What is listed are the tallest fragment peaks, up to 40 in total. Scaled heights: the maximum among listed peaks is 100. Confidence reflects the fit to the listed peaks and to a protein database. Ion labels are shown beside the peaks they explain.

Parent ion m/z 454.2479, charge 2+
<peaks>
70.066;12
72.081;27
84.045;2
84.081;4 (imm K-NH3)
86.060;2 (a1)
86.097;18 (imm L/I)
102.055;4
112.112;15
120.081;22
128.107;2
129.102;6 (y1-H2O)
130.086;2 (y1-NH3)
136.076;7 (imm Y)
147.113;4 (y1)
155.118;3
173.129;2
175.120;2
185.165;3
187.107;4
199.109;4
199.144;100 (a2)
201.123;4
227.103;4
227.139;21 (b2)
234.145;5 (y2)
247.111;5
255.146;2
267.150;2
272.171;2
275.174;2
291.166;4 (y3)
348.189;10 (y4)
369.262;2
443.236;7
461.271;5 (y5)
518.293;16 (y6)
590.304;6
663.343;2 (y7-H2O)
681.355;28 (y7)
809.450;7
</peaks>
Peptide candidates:
* [+26.0157]-SLYGLGGSK (favoured, 80%)
Observed mass: 906.481 Da

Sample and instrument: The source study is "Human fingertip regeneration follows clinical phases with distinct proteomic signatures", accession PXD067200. The sample was taken from Homo sapiens. Wound fluid proteins separated by gel; gel regions excised, reduced, alkylated, in-gel trypsin digested; retention time peptide standards spiked; nano-LC with trap column, 90 min gradient; Q Exactive HF data-dependent acquisition, label-free. Recorded for this sample: material: wound fluid; clinical group: fingertip amputation wound; treatment: silicone finger cap. Proteins were cut into peptides with trypsin. Instrument used: Q Exactive HF.